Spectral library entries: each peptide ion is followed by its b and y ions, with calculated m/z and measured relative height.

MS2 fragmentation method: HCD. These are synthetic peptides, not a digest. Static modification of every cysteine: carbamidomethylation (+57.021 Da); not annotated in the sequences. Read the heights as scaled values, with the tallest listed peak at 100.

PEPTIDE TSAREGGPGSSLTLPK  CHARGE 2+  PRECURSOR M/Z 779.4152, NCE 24
244.1656 -- 100.0 [y2]
357.2496 -- 8.9 [y3]
416.2252 -- 2.9 [b4]
458.2973 -- 3.9 [y4]
601.2940 -- 16.1 [b13 2+]
657.8361 -- 9.6 [b14 2+]
706.3624 -- 4.1 [b15 2+]
1100.5331 -- 3.8 [b12]
1142.6052 -- 2.7 [y12]
1201.5808 -- 12.3 [b13]
1314.6648 -- 77.7 [b14]

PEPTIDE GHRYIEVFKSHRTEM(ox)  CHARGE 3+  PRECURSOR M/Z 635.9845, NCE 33
166.0532 -- 100.0 [y1]
195.0876 -- 5.1 [b2]
314.1717 -- 3.7 [b5 2+]
345.1554 -- 4.8 [y5 2+]
378.6930 -- 20.9 [b6 2+]
388.6714 -- 7.2 [y6 2+]
396.1435 -- 6.2 [y3]
428.2272 -- 15.8 [b7 2+]
452.7189 -- 9.0 [y7 2+]
501.7614 -- 7.5 [b8 2+]
526.2531 -- 8.0 [y8 2+]
552.2446 -- 11.9 [y4]
609.3250 -- 18.0 [b10 2+]
627.3362 -- 17.6 [b5]
677.8544 -- 5.6 [b11 2+]
689.3035 -- 12.6 [y5]
756.3787 -- 39.5 [b6]
776.3356 -- 40.1 [y6]
855.4471 -- 26.3 [b7]
904.4305 -- 11.4 [y7]
1002.5156 -- 21.2 [b8]
1051.4989 -- 6.3 [y8]

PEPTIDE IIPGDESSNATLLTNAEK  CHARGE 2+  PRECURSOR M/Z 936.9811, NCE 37
147.1128 -- 39.8 [y1]
227.1754 -- 16.2 [b2]
276.1554 -- 26.1 [y2]
347.1925 -- 37.3 [y3]
461.2354 -- 51.8 [y4]
562.2831 -- 100.0 [y5]
675.3672 -- 67.1 [y6]
788.4512 -- 35.0 [y7]
823.8970 -- 12.7 [y16 2+]
889.4989 -- 57.7 [y8]
960.5360 -- 31.8 [y9]
1074.5790 -- 16.3 [y10]
1085.5110 -- 11.9 [b11]
1161.6110 -- 22.1 [y11]
1248.6431 -- 23.1 [y12]
1377.6857 -- 6.8 [y13]
1549.7340 -- 11.9 [y15]
1646.7867 -- 7.8 [y16]

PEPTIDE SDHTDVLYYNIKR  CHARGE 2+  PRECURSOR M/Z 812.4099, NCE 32
175.1190 -- 58.5 [y1]
303.2139 -- 10.6 [y2]
340.1252 -- 56.4 [b3]
416.2980 -- 7.9 [y3]
441.1729 -- 26.5 [b4]
530.3409 -- 12.3 [y4]
556.1998 -- 56.0 [b5]
655.2682 -- 35.6 [b6]
693.4042 -- 33.5 [y5]
711.3804 -- 50.6 [y11 2+]
768.3522 -- 15.3 [b7]
768.8939 -- 7.8 [y12 2+]
856.4676 -- 69.7 [y6]
931.4156 -- 7.4 [b8]
969.5516 -- 100.0 [y7]
1068.6200 -- 50.7 [y8]
1183.6470 -- 83.7 [y9]
1284.6947 -- 91.7 [y10]

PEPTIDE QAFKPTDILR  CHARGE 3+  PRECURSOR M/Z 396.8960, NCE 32
175.1190 -- 63.9 [y1]
200.1030 -- 3.0 [b2]
201.1472 -- 2.6 [y3 2+]
288.2030 -- 75.7 [y2]
357.7109 -- 22.2 [y6 2+]
401.2871 -- 75.1 [y3]
421.7584 -- 10.7 [y7 2+]
516.3140 -- 65.3 [y4]
617.3617 -- 48.8 [y5]
714.4145 -- 100.0 [y6]
842.5094 -- 2.3 [y7]

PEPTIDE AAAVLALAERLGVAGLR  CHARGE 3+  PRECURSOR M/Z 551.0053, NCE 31
143.0815 -- 13.7 [b2]
175.1190 -- 4.6 [y1]
214.1186 -- 25.3 [b3]
313.1870 -- 11.4 [b4]
345.2245 -- 2.1 [y3]
416.2616 -- 3.1 [y4]
421.2720 -- 3.0 [y8 2+]
426.2711 -- 4.8 [b5]
485.7932 -- 4.7 [y9 2+]
497.3082 -- 3.4 [b6]
521.3118 -- 17.7 [y10 2+]
572.3515 -- 3.3 [y6]
577.8538 -- 25.1 [y11 2+]
613.3724 -- 70.7 [y12 2+]
669.9144 -- 100.0 [y13 2+]
719.4487 -- 30.2 [y14 2+]
754.9672 -- 45.2 [y15 2+]
790.4858 -- 5.5 [y16 2+]

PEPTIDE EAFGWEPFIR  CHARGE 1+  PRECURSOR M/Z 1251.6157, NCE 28
175.1190 -- 29.7 [y1]
532.3242 -- 100.0 [y4]
720.2988 -- 11.0 [b6]
904.4676 -- 4.8 [y7]
1051.5360 -- 4.6 [y8]
1077.5040 -- 5.1 [b9]
1122.5731 -- 32.9 [y9]